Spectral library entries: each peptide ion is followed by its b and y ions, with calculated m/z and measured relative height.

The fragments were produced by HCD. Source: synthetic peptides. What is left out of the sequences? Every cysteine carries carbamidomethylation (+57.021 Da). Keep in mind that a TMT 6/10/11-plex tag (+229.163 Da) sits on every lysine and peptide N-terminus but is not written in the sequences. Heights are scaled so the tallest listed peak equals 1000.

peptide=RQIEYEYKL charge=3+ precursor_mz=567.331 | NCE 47
132.102/96 (y1);
193.639/423 (b1 2+);
257.669/615 (b2 2+);
314.211/115 (b3 2+);
378.732/1000 (b4 2+);
386.271/961 (b1);
460.264/327 (b5 2+);
489.360/885 (y2);
514.330/154 (b2);
524.785/519 (b6 2+);
606.317/58 (b7 2+);
627.414/135 (b3);
652.423/596 (y3);
756.457/539 (b4);
781.466/269 (y4);
919.520/135 (b5);
944.529/135 (y5);
1048.562/404 (b6);
1211.626/115 (b7)

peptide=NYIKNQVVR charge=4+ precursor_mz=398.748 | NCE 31
175.119/440 (y1);
274.187/220 (y2);
373.256/260 (y3);
486.811/820 (y6 2+);
489.313/200 (b4 2+);
501.314/130 (y4);
507.276/1000 (b2);
543.353/330 (y7 2+);
546.334/50 (b5 2+);
615.357/390 (y5);
620.361/20 (b3)

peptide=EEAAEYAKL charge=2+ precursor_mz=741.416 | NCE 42
359.213/810 (b1);
488.255/1000 (b2);
489.360/450 (y2);
559.292/730 (b3);
560.397/360 (y3);
630.330/660 (b4);
675.869/90 (b8 2+);
723.460/270 (y4);
759.372/990 (b5);
852.503/120 (y5);
922.436/450 (b6);
993.473/260 (b7);
1123.620/80 (y8)

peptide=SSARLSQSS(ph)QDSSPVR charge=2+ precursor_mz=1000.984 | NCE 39
175.119/450 (y1);
317.202/70 (b1);
371.240/180 (y3);
404.234/50 (b2);
458.272/60 (y4);
475.271/40 (b3);
545.304/1000 (y5);
631.372/100 (b4);
788.390/80 (y7);
831.489/40 (b6);
959.547/30 (b7)